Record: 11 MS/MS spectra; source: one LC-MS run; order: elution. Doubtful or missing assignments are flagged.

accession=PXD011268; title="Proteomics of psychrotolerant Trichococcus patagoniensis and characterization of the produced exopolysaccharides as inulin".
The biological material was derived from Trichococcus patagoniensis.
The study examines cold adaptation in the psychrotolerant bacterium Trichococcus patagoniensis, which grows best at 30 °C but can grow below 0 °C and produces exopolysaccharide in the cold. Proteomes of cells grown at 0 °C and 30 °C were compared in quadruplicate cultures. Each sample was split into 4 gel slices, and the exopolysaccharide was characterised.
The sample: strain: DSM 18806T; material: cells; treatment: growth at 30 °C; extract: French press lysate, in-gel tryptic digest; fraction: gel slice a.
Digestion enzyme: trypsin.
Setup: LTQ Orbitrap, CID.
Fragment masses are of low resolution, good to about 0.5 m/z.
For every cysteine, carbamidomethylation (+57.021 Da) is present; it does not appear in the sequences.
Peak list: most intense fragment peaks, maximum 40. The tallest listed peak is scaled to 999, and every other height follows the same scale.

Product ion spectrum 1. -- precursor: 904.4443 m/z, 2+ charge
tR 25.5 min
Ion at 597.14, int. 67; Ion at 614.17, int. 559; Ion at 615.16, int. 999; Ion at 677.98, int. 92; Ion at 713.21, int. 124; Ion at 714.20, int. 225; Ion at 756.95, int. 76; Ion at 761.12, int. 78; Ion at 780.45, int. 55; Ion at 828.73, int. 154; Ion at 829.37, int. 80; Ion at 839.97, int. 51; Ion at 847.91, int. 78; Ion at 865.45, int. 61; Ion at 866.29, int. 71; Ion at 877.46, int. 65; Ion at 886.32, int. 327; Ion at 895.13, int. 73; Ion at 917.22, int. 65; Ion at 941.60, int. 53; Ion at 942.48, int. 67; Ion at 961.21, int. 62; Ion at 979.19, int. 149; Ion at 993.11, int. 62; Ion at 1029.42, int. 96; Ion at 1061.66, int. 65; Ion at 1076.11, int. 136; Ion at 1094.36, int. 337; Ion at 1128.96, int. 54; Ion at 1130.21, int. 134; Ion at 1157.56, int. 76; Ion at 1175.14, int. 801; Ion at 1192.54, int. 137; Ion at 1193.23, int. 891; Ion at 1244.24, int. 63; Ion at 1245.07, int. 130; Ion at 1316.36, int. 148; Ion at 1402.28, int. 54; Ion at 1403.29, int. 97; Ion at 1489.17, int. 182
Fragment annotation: {"615.16": "y6", "714.20": "y7", "829.37": "y8", "1029.42": "y10", "1130.21": "y11", "1316.36": "y13", "1403.29": "y14", "677.98": "b7", "866.29": "b9", "979.19": "b10", "1094.36": "b11", "1193.23": "b12", "597.14": "y6-18", "614.17": "y12-18^2", "761.12": "b8-18", "961.21": "b10-18", "1076.11": "b11-18", "895.13": "precursor-18^2"}
Match: YLGASADTSLDVPAQN[Deamidated]GK (0.75); else YLGASADTSLDVPAQ[Deamidated]NGK (0.10)
The site of the modification is ambiguous.
From protein: Amino acid ABC transporter substrate-binding protein (PAAT family) /amino acid ABC transporter membrane protein (PAAT family) (C8U37_12315, A0A2T5IBW2) | Protein positions: 255-272 | Species: Trichococcus patagoniensis

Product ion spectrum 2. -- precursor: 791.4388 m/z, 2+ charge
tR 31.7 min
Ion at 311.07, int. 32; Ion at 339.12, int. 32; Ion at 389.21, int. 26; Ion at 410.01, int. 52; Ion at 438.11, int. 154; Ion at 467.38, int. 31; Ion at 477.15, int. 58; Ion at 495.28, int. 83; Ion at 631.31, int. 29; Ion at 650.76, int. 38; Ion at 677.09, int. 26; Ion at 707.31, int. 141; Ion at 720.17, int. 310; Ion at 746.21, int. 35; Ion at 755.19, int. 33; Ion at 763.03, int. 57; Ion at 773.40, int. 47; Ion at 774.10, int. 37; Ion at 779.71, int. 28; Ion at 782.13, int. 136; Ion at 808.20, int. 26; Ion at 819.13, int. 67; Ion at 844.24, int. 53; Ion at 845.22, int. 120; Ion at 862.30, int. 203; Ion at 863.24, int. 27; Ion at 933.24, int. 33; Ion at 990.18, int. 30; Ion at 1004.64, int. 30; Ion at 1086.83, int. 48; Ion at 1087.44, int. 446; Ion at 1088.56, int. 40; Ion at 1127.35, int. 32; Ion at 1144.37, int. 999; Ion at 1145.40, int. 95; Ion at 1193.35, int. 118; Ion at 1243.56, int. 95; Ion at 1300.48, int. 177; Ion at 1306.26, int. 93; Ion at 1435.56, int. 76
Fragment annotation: {"389.21": "y3", "720.17": "y6", "819.13": "y7", "933.24": "y8", "990.18": "y9", "1087.44": "y10", "1144.37": "y11", "1243.56": "y12", "1300.48": "y13", "650.76": "y13^2", "707.31": "y14^2", "339.12": "b4", "438.11": "b5", "495.28": "b6", "763.03": "b9", "862.30": "b10", "1193.35": "b13", "1306.26": "b14", "1435.56": "b15", "1127.35": "y11-17", "477.15": "b6-18", "631.31": "b8-18", "746.21": "b9-17", "844.24": "b10-18", "845.22": "b10-17", "311.07": "a4", "410.01": "a5", "782.13": "precursor-18^2", "863.24": "b10 13C", "1088.56": "y10 13C", "1145.40": "y11 13C"}
Match: PALGVGPGNVPAYIEK (0.99)
From protein: Aldehyde-alcohol dehydrogenase (C8U37_1337, A0A2T5I843) | Protein positions: 220-235 | Species: Trichococcus patagoniensis

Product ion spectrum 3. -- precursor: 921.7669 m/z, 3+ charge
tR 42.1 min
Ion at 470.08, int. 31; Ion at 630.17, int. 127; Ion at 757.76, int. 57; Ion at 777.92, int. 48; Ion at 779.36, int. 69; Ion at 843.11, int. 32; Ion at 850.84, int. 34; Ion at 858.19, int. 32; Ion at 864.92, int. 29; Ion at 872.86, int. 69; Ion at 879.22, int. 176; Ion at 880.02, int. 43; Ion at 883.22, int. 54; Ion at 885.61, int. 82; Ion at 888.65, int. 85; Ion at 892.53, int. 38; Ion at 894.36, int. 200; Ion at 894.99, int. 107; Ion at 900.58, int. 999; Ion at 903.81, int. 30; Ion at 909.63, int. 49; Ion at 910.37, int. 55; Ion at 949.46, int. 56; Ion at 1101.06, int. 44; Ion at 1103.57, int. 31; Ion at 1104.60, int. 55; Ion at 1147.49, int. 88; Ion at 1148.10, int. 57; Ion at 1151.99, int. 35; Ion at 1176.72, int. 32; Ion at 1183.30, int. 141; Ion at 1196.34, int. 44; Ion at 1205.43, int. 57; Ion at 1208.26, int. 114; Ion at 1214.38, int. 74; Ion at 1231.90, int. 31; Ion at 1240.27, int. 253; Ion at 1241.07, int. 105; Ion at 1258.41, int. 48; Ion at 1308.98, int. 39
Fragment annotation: {"779.36": "y7", "892.53": "y8", "949.46": "y9", "1147.49": "y22^2", "1183.30": "y23^2", "1240.27": "y24^2", "470.08": "b4", "777.92": "b15^2", "900.58": "b9-17", "630.17": "a6"}
Match: M[Oxidation]HNASTMAGM[Dioxidation]AFANAFLGISHSIAHK (0.20); else M[Oxidation]HNASTM[Dioxidation]AGMAFANAFLGISHSIAHK (0.15)
The site of the modification is ambiguous.

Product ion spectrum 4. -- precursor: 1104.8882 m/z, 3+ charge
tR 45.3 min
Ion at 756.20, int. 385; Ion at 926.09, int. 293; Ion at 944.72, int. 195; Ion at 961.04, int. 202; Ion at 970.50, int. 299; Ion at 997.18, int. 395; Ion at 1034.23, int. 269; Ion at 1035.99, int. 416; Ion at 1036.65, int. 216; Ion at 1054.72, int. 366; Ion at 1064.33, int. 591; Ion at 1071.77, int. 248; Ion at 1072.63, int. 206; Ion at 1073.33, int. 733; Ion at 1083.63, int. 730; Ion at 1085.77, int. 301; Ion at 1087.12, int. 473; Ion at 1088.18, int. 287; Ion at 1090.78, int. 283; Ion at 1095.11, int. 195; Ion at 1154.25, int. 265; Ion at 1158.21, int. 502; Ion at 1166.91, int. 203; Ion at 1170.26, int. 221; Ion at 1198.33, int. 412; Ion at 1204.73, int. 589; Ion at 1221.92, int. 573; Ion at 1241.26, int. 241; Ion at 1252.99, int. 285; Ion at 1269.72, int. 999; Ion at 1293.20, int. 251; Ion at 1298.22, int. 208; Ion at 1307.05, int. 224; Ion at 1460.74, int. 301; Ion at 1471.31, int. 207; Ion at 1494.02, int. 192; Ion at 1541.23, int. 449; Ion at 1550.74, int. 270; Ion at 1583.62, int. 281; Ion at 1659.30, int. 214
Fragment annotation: {"756.20": "y7", "970.50": "y9", "1083.63": "y10", "1073.33": "y20^2", "1158.21": "y22^2", "1494.02": "y29^2", "1550.74": "y30^2", "1054.72": "b11", "1035.99": "b20^2", "1071.77": "b21^2", "1221.92": "b24^2", "1307.05": "b26^2", "1269.72": "b25-18^2", "1298.22": "b26-18^2", "1541.23": "b30^2 or y30-18^2"}
Match: VLINSPSSQAGIGDLYNNNIASLTLGCGSYGR at M+1 (0.80)

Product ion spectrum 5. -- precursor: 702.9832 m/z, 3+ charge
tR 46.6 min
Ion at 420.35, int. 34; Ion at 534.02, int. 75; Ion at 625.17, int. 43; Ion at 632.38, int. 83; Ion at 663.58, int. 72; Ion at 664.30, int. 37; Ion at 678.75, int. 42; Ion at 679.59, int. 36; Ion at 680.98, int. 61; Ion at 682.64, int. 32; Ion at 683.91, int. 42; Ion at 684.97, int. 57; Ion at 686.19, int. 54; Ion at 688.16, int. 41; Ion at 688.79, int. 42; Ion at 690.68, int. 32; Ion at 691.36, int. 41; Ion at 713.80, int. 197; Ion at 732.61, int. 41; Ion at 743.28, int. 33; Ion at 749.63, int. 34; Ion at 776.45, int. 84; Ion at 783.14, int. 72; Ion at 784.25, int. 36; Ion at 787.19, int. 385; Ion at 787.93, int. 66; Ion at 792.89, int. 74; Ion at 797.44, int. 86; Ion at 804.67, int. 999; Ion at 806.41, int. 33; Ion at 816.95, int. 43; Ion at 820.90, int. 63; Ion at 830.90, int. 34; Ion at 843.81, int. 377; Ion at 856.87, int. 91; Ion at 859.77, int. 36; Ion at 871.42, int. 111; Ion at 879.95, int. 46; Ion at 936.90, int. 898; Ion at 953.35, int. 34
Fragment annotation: {"632.38": "y11^2", "713.80": "y12^2", "787.19": "y13^2", "843.81": "y14^2", "936.90": "y15^2", "534.02": "b4", "680.98": "b5"}
Match: AM[Dioxidation]WLFYEHPESDFFGAK (0.35)

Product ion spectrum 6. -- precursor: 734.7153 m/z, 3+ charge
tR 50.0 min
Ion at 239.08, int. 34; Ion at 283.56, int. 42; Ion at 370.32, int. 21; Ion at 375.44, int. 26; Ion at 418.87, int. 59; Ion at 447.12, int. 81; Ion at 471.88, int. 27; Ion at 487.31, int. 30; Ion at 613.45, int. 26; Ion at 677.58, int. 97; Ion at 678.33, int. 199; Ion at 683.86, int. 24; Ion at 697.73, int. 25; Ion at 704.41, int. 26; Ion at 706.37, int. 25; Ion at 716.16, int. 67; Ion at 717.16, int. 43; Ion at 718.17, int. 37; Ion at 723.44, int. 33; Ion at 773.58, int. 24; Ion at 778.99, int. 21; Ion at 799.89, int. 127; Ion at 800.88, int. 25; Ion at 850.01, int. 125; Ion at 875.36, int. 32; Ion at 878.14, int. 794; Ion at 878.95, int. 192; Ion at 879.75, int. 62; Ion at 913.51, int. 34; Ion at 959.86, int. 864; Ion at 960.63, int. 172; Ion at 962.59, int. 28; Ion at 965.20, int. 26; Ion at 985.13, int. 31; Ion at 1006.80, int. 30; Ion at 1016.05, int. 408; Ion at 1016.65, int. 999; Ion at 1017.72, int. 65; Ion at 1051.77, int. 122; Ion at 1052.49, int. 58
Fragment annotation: {"799.89": "y13^2", "878.14": "y15^2", "959.86": "y16^2", "1016.05": "y17^2", "1051.77": "y18^2", "447.12": "b4", "704.41": "y6-17"}
Match: VALYGVDFLMQDKLNEFAK at M+1 (0.50); else VALYGVDFLMQ[Deamidated]DKLNEFAK (0.20); else VALYGVDFLMQDKLN[Deamidated]EFAK (0.10)
From protein: Formate acetyltransferase (C8U37_10827, A0A2T5IKY9) | Protein positions: 177-195 | Species: Trichococcus patagoniensis

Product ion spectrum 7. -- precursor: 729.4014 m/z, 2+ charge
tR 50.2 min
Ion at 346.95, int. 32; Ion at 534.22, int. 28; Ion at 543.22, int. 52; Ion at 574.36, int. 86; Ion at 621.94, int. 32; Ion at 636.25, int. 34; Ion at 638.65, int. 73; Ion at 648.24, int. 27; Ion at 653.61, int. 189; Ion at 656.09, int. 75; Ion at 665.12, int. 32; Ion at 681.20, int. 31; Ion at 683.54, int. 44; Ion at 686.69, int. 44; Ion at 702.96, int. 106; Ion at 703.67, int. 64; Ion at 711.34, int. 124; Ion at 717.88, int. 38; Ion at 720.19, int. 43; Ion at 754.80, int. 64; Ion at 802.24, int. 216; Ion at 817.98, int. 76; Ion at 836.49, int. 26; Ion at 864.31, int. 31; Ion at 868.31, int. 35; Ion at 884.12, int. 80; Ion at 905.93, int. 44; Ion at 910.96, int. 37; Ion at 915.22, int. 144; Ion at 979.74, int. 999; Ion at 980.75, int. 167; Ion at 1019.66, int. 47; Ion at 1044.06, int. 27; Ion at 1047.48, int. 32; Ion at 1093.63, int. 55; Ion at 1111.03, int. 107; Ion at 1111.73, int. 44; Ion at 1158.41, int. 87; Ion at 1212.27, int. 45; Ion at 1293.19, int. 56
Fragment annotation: {"346.95": "y3", "574.36": "y5", "702.96": "y6", "802.24": "y7", "915.22": "y8", "1158.41": "y10", "636.25": "y11^2", "543.22": "b5", "656.09": "b6", "884.12": "b8", "1212.27": "b11", "720.19": "precursor-18^2"}
Match: DALNELVQ[Deamidated]NLTVK (0.95)
From protein: Chaperone protein DnaK (dnaK, A0A2T5ILN3) | Protein positions: 560-572 | Species: Trichococcus patagoniensis

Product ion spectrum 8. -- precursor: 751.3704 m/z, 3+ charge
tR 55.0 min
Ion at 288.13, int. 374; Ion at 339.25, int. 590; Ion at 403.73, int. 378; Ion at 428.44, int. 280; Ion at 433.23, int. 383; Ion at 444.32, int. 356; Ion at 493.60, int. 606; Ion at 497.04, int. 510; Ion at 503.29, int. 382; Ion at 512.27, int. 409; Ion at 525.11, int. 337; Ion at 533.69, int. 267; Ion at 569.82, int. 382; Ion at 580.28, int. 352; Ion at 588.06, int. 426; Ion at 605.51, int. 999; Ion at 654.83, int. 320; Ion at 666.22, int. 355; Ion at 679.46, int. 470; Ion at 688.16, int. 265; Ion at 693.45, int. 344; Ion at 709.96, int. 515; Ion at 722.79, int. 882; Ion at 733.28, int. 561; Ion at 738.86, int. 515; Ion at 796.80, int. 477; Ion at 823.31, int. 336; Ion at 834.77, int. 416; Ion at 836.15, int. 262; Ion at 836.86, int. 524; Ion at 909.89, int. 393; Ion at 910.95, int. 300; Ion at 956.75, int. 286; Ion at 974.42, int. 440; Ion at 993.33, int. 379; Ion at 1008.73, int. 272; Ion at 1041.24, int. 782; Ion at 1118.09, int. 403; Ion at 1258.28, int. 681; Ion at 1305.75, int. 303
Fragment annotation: {"433.23": "y3", "580.28": "y4", "693.45": "y5", "993.33": "y7", "722.79": "b13^2", "836.86": "b15^2", "909.89": "b16^2", "974.42": "b17^2"}
Match: IALESEGNPEAFWNIFEER at M+1 (0.90)
From protein: Ribonucleoside-triphosphate reductase class III catalytic subunit (C8U37_11194, A0A2T5IJN1) | Protein positions: 443-461 | Species: Trichococcus patagoniensis

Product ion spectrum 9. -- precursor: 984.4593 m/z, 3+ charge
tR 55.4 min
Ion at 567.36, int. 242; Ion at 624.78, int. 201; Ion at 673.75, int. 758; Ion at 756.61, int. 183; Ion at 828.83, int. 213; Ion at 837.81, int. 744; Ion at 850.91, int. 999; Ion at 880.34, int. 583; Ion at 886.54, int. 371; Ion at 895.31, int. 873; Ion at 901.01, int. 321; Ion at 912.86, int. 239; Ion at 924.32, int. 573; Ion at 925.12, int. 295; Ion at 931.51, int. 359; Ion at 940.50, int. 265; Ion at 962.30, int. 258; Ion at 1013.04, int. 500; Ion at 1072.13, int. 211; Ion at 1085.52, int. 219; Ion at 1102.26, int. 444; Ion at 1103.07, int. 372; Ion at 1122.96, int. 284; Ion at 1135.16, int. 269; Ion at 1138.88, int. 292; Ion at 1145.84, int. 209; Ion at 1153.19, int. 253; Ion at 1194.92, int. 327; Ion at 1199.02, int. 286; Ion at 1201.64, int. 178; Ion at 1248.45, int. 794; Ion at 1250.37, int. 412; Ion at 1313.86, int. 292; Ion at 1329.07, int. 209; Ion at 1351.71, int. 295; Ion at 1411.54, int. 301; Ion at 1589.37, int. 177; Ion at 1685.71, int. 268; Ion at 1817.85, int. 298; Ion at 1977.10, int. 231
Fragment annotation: {"567.36": "y10^2", "1248.45": "y11", "624.78": "y11^2", "850.91": "y15^2", "924.32": "y16^2", "1102.26": "y19^2", "1250.37": "b11", "1589.37": "b14", "1817.85": "b16", "1685.71": "b15-17"}
Match: GNEMTDVLNEFPELIDPNTGESLMER at M+1 (0.90)
From protein: V-type ATP synthase alpha chain (atpA, A0A2T5IRF4) | Protein positions: 263-288 | Species: Trichococcus patagoniensis

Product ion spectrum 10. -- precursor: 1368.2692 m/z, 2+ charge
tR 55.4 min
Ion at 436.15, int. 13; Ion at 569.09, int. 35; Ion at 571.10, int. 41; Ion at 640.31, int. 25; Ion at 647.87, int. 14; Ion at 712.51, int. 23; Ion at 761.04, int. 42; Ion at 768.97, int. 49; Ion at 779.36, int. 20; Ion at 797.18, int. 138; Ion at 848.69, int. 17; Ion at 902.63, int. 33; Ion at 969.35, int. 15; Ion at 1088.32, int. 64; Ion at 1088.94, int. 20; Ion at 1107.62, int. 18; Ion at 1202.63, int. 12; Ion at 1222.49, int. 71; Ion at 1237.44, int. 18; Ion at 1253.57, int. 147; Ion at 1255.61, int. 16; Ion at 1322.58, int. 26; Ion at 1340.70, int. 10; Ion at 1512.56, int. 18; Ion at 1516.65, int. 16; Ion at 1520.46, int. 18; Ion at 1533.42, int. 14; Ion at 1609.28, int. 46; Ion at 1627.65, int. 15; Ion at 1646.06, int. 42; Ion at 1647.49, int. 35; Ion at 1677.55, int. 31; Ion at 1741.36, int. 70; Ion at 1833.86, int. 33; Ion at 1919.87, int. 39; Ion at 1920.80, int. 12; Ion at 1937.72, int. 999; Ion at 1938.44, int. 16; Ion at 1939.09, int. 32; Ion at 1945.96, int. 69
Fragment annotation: {"1088.32": "y10", "1937.72": "y18", "1253.57": "y24^2", "797.18": "b8", "1222.49": "b12", "1945.96": "b18", "1919.87": "y18-18", "1516.65": "b15-17"}
Match: VEPSASLIPVNDPTLLWINSGVATLK at M+1 (0.90)
From protein: Alanine--tRNA ligase (alaS, A0A2T5IR94) | Protein positions: 24-49 | Species: Trichococcus patagoniensis

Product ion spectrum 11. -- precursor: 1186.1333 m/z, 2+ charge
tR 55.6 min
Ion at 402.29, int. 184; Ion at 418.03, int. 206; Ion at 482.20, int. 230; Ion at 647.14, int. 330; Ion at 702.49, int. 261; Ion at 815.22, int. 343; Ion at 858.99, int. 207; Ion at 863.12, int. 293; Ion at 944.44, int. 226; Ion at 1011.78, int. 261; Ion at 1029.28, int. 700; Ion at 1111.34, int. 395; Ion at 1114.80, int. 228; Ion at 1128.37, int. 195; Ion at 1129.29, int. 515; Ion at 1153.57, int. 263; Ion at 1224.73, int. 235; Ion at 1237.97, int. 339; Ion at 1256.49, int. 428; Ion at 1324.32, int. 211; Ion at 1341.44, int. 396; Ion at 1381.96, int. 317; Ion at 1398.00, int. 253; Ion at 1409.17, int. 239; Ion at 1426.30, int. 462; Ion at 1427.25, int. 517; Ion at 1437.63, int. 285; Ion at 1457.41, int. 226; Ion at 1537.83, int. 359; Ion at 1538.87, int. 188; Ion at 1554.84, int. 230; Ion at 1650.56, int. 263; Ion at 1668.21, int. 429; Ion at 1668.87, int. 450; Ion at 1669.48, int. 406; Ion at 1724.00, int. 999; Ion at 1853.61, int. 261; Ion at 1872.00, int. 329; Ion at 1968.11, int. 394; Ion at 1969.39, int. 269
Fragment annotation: {"402.29": "y4", "815.22": "y8", "944.44": "y9", "1341.44": "y13", "1724.00": "y17", "647.14": "b6", "858.99": "b8", "1029.28": "b10", "1128.37": "b11", "1256.49": "b12", "1668.87": "b16", "1853.61": "b18", "1437.63": "y14-17", "1650.56": "b16-18"}
Match: GTFIIDPDGIVQAVEINADGIGR at M+1 (0.90)
From protein: Alkyl hydroperoxide reductase C (C8U37_1081, A0A2T5IKS8) | Protein positions: 120-142 | Species: Trichococcus patagoniensis